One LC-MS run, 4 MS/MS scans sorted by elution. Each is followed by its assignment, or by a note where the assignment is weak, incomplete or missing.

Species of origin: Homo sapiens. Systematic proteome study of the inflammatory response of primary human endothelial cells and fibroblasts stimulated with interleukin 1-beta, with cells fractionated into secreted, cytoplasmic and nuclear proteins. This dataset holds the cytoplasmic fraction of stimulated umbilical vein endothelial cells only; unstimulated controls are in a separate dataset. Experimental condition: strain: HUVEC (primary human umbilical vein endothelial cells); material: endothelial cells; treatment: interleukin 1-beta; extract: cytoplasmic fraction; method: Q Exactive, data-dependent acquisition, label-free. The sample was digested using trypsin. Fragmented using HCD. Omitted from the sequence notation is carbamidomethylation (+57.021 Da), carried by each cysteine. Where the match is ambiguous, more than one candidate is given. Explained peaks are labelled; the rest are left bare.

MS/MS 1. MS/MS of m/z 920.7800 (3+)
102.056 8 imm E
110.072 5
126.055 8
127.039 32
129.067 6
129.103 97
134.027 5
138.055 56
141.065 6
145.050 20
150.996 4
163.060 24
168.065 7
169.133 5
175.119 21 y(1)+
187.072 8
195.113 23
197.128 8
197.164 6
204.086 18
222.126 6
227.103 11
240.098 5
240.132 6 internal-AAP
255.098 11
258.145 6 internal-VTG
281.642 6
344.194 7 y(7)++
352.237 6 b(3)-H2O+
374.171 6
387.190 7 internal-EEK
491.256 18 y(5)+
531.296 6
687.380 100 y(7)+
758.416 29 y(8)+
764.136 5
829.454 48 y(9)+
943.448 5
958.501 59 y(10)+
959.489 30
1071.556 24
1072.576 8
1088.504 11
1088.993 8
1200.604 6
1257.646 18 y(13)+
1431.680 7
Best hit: KIQQ[+0.9840]GEEEEKESSGEIEAAPVTGTGR, 40% or KIQ[+0.9840]QGEEEEKESSGEIEAAPVTGTGR, 25% or KIQQGEEEEKESSGEIEAAPVTGTGR with an M+1 precursor, 20%
Taxon: Homo sapiens | Observed mass: 2759.318 Da

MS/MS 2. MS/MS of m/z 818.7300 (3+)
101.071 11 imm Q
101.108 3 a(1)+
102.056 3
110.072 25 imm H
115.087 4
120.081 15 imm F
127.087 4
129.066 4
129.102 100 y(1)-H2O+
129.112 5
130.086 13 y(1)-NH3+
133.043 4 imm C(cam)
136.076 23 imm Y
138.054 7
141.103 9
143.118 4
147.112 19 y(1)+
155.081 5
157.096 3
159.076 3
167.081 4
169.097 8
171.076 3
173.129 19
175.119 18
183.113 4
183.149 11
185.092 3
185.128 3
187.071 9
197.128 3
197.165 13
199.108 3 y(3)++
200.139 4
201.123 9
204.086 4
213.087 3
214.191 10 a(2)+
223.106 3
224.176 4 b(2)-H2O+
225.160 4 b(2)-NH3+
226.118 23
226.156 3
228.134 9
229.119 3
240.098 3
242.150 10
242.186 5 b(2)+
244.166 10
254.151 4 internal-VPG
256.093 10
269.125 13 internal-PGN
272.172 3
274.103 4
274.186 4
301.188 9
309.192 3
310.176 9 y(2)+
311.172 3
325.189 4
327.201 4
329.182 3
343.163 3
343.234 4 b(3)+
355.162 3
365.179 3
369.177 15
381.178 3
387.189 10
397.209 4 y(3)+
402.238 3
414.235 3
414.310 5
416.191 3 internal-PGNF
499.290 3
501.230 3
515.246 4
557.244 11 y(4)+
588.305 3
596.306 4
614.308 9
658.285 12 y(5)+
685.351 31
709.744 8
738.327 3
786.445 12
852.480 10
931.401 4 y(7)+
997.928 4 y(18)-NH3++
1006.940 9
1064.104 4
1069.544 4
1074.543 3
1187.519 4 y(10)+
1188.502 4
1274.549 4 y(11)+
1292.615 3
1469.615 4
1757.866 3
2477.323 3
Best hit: KITVPGNFQGHSGAQCITCSYK with an M+1 precursor, 80%
Observed mass: 2453.168 Da (M+1 peak)

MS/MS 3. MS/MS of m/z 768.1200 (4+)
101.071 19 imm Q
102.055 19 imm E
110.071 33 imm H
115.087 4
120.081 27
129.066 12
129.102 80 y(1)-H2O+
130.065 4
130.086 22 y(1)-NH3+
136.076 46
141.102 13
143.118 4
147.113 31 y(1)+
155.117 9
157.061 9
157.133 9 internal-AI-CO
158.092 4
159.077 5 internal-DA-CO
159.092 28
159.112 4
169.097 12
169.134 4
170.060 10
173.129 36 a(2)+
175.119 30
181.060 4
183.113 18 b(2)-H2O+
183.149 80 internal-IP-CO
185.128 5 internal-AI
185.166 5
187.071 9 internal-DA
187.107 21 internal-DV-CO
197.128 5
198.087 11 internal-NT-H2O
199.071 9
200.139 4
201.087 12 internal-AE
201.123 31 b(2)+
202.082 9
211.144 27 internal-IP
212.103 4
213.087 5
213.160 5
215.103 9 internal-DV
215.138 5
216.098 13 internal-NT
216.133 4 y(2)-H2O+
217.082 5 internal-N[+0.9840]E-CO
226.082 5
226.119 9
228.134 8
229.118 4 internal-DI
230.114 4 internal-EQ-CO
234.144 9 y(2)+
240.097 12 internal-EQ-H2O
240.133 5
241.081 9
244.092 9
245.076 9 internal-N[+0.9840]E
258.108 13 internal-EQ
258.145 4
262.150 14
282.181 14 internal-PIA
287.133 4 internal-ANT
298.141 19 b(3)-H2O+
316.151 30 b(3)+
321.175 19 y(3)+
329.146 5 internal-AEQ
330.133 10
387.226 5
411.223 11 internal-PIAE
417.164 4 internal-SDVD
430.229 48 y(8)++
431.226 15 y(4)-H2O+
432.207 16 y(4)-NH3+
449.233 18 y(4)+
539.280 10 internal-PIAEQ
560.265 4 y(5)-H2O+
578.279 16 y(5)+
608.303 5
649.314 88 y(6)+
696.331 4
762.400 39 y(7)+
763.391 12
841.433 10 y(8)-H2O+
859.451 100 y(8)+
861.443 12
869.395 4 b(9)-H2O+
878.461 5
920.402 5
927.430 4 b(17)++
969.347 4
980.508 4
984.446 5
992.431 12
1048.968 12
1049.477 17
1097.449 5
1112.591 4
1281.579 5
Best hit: LSDVDANTAIKHEEQSN[+0.9840]EDIPIAEQSSK, 35% or LSDVDANTAIKHEEQ[+0.9840]SNEDIPIAEQSSK, 30% or LSDVDANTAIKHEEQSNEDIPIAEQSSK with an M+1 precursor, 10% or LSDVDAN[+0.9840]TAIKHEEQSNEDIPIAEQSSK, 10%
Taxon: Homo sapiens | Observed mass: 3068.451 Da

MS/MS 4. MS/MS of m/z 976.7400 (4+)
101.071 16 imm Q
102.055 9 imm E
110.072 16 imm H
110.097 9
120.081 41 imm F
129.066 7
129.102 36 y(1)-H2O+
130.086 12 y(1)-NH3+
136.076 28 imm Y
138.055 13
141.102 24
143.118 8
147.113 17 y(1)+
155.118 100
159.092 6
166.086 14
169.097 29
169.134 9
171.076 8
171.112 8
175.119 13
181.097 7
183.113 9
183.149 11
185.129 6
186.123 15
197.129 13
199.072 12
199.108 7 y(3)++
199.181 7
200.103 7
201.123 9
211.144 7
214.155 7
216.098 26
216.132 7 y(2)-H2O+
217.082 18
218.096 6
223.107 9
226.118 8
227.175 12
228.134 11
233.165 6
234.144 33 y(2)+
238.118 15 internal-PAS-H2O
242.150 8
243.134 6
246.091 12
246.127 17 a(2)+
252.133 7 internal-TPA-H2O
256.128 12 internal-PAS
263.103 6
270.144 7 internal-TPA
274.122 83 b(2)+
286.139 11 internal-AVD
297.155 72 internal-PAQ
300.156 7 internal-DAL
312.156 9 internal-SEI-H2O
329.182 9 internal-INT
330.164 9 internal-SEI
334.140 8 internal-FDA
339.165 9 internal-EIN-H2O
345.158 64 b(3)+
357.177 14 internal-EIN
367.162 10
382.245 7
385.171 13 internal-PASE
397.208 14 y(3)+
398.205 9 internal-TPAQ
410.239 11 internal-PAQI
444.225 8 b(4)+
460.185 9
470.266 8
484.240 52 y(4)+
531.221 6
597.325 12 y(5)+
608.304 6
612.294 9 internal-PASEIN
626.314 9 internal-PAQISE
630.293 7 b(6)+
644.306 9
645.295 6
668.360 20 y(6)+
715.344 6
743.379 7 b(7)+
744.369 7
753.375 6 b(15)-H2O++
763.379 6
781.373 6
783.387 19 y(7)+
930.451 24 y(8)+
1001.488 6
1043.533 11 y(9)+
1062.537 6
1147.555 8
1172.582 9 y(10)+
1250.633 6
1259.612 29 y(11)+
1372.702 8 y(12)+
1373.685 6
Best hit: [+43.0058]-VMAVDALASSHPLSTPASEINTPAQISELFDAISYSK, 90%
Cleavages seen: 17 of 36 | Taxon: Homo sapiens | Observed mass: 3902.931 Da